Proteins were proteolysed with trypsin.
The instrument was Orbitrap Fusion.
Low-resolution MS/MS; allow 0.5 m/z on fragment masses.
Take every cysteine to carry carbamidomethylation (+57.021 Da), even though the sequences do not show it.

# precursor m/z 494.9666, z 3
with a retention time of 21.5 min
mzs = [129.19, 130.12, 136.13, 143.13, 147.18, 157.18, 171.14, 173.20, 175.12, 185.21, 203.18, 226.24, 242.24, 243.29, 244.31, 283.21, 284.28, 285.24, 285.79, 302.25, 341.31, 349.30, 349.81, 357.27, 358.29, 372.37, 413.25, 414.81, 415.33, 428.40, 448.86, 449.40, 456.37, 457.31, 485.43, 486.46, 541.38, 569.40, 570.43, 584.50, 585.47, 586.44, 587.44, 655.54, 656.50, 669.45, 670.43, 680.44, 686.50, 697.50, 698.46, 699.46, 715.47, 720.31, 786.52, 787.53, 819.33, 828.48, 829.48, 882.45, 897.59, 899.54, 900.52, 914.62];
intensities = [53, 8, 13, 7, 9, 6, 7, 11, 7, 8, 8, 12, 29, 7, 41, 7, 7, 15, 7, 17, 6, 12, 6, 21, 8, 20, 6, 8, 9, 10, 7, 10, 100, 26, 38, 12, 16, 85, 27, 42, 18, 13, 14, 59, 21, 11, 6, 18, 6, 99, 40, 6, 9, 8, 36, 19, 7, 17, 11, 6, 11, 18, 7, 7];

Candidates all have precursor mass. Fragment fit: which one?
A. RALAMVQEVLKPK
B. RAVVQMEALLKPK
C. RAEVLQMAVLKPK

RAEVLQMAVLKPK, choice C. Ion matches (b and y): 10 for A, 6 for B and 18 for C.

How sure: 99%
Peaks accounted for: 129.19 = a1 or y1-H2O | 147.18 = y1 | 226.24 = y2-H2O | 244.31 = y2 | 285.24 = b5^2 | 349.30 = b6^2 | 357.27 = b3 | 372.37 = y3 | 414.81 = b7^2 | 448.86 = y8-H2O^2 | 456.37 = b4 | 457.31 = b4 iso1 | 485.43 = y4 | 486.46 = y4 iso1 | 541.38 = a5 | 569.40 = b5 | 570.43 = b5 iso1 | 584.50 = y5 | 585.47 = y5 iso1 | 655.54 = y6 | 656.50 = y6 iso1 | 680.44 = b6-NH3 | 697.50 = b6 | 698.46 = b6 iso1 | 786.52 = y7 | 787.53 = y7 iso1 | 828.48 = b7 | 829.48 = b7 iso1 | 897.59 = y8-NH3 | 899.54 = b8 | 900.52 = b8 iso1 | 914.62 = y8